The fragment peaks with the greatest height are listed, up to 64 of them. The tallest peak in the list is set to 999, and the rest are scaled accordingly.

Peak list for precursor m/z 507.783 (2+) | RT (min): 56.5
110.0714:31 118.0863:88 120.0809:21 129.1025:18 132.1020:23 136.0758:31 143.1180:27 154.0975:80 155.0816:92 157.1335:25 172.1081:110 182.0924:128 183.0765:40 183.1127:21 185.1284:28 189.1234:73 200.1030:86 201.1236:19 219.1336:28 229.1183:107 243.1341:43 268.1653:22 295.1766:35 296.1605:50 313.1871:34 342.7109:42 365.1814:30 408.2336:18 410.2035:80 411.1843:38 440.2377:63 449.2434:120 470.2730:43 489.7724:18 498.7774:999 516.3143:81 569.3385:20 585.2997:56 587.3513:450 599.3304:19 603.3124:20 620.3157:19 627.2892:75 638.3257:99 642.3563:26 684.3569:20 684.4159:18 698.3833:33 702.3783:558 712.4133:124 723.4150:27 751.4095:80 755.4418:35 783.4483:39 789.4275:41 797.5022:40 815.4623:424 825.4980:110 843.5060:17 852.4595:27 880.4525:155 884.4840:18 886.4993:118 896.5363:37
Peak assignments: 498.7774 is parent-18^2; 702.3783 is y6; 587.3513 is y5; 815.4623 is y7; 880.4525 is b8-17; 182.0924 is b2-18; 449.2434 is b8^2; 886.4993 is y8; 172.1081 is a2; 229.1183 is y2-18; 638.3257 is b6-17; 118.0863 is y1; 200.1030 is b2; 516.3143 is y4; 751.4095 is b7-17; 410.2035 is b4-18; 440.2377 is b8-18^2; 296.1605 is b3-17; 243.1341 is LE internal; 470.2730 is ARLE internal; 183.0765 is b2-17; 411.1843 is b4-17; 295.1766 is b3-18; 313.1871 is b3; 185.1284 is AL internal; 157.1335 is AL-28 internal; 569.3385 is y5-18; 408.2336 is y7^2
Assignment: QALDARLEV (firm)
Monoisotopic mass: 1013.5506 Da
Matched intensity: 75%
From protein: Dual E2 ubiquitin-conjugating enzyme/E3 ubiquitin-protein ligase BIRC6 (BIRC6, Q9NR09)
Location: 2565-2573
Taxon: Homo sapiens
Precursor neutral mass: 1013.551 Da
Residues whose order the peaks leave open: R6-E8

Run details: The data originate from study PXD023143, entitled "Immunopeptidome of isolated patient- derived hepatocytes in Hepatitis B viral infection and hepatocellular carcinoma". Organism of origin: Homo sapiens. Experimental condition: extract: HLA-I bound peptides (immunoprecipitation). No protease step here; the peptides were measured undigested. The instrument was Orbitrap Fusion Lumos, and the fragmentation method was HCD.